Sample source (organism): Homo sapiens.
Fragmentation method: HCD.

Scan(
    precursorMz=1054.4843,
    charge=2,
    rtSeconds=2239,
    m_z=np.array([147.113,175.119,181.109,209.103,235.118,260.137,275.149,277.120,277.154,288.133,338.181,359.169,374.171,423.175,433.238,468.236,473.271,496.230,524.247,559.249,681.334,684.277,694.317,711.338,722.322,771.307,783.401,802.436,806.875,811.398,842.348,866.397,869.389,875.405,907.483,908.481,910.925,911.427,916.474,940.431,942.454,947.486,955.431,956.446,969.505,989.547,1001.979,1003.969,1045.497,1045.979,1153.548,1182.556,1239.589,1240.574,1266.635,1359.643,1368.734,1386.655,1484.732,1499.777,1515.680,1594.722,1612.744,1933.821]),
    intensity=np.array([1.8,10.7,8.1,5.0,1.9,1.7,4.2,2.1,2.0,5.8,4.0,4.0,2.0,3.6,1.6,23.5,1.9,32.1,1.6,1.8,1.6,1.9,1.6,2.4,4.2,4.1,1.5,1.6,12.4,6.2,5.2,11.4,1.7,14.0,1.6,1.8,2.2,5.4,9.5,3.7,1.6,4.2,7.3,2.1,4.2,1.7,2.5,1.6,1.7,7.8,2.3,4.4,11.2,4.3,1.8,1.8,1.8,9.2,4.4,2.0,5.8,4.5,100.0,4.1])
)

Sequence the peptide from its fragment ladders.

A neutral mass of 2106.954 Da follows from the precursor at m/z 1054.4843 with charge 2+.

y fragments, read from the C-terminus, starting with one water and one proton (19.018):
y1 175.119: +156.101 = R
y 524.247: +349.128 = possibly W + Y
y 684.277: +160.030 = C(+57.02)
y 771.307: +87.030 = S
y 842.348: +71.041 = A
y 955.431: +113.083 = L/I
y 1182.556: +227.125 = possibly A + R, or L/I + N, or Q + V
y 1239.589: +57.033 = G
y 1386.655: +147.066 = F
y 1515.680: +129.025 = E
y 1612.744: +97.064 = P
From the last y ion to the whole peptide (MH+): 495.22 = residues left unassigned

b series from the N-terminal end, starting value H+ (1.007):
b2 288.133: +287.126 = possibly M + R, or T + W
b3 359.169: +71.036 = A
b4 496.230: +137.061 = H
b6 722.322: +226.092 = possibly E + P
b7 869.389: +147.067 = F
b 1153.548: +284.159 = possibly Q + R
b 1266.635: +113.087 = L/I

Reading, N- to C-terminus: <gap 287.126>AHPEFG<gap 227.125>LASC(cam)<gap 349.128>R (unresolved stretches are given as masses). Leu and Ile weigh the same, so both are written L.

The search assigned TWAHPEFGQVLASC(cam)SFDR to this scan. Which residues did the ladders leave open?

287.126 = TW (calculated 287.127)
227.125 = QV (calculated 227.127)
349.128 = SFD (calculated 349.127)
Calculated mass 2106.958 Da; observed 2106.954 Da.

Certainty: 0.99
Fragment annotation:
- y_14, 1612.744
- b_4, 496.230
- a_4, 468.236
- y_15 2+, 875.405
- y_14 2+, 806.875
- y_15-H2O 2+, 866.397
- y_11, 1239.589
- y_1, 175.119
- y_12, 1386.655
- internal-AH-CO, 181.109
- precursor-NH3 2+, 1045.979
- y_8, 955.431
- b_2, 288.133
- y_13, 1515.680
- y_7, 842.348
- internal-AH, 209.103
- y_14-H2O, 1594.722
- y_10, 1182.556
- b_6, 722.322
- b_17, 1933.821
- y_6, 771.307
- b_3, 359.169
- b_10, 1153.548
- y_16 2+, 910.925
- internal-EF, 277.120
- internal-PEF, 374.171
- internal-HP, 235.118
- y_5, 684.277
- internal-PEFGQ, 559.249
- b_11, 1266.635
- b_7, 869.389
- precursor-H2O 2+, 1045.497
- a_2, 260.137
- y_17 2+, 1003.969
- y_4, 524.247